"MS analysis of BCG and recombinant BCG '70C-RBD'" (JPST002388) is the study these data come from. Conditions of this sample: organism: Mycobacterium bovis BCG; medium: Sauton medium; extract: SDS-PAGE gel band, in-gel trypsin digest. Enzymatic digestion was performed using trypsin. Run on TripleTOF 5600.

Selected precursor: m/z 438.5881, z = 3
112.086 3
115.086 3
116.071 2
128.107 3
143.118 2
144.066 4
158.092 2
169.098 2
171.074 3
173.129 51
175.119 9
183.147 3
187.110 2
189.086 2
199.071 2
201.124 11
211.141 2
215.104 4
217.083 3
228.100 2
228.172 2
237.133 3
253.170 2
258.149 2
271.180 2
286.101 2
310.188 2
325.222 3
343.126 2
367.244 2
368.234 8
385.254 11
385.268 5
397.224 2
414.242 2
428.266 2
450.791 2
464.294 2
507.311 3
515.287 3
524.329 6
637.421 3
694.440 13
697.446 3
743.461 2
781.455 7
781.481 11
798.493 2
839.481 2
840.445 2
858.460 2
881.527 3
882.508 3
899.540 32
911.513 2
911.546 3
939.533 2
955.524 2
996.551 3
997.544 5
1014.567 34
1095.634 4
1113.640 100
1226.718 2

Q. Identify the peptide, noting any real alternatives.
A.
1. SLVDTSGLRPLR, probability 0.99

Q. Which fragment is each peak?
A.
175.119,y1 +R
385.254,y3 +PL
271.180,y4^2 +R
798.493,y7 +SGL
899.540,y8 +T
1014.567,y9 +D
1113.640,y10 +V
1226.718,y11 +L
201.124,b2 +SL
158.092,y1-NH3
367.244,y3-H2O
368.234,y3-NH3
524.329,y4-NH3
637.421,y5-NH3
694.440,y6-NH3
881.527,y8-H2O
882.508,y8-NH3
996.551,y9-H2O
997.544,y9-NH3
1095.634,y10-H2O
173.129,a2
183.147,int. PL-CO
189.086,int. TS
199.071,int. DT-H2O
211.141,int. PL
215.104,int. VD
217.083,int. DT
414.242,int. SGLR
112.086,imm R-NH3

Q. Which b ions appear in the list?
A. b2.